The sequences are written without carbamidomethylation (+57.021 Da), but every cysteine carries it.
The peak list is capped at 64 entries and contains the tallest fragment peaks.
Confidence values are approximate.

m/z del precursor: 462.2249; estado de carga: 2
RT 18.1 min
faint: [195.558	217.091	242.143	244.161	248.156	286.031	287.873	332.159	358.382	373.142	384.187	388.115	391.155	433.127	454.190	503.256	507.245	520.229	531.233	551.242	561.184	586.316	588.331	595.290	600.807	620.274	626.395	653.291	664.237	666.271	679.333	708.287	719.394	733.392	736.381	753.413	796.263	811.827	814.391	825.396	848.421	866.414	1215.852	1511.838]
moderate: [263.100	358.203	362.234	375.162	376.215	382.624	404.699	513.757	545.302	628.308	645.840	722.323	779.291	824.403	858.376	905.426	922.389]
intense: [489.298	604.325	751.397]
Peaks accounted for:
248.156  y2 +TK
376.215  y4 +AG
489.298  y5 +I
604.325  y6 +D
751.397  y7 +F
866.414  y8 +D
358.203  y4-18
586.316  y6-18
733.392  y7-18
263.100  internal DF
Proposed peptide: GDFDIAGTK, 99%
Mods: none; Theoretical neutral mass: 922.4396 Da; Precursor mass error: -4.7 ppm; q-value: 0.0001; From protein: Amine oxidase (PDIGIT_LOCUS4924, A0A9W4U956); Residues: 549-557; Observed mass: 922.435 Da

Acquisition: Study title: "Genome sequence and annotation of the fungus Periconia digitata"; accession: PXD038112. Sample from Periconia digitata. Mycelium ground in liquid nitrogen, sequential Tris/NaCl/urea/guanidine extraction, reduction, alkylation, trypsin digestion, C18 cleanup; nanoUHPLC timsTOF Pro PASEF DDA, Aurora C18 column, 57 min gradient. The sample: strain: Y3 (CNCM I-4278); material: mycelium. The proteins were cleaved with trypsin. Instrument: timsTOF Pro.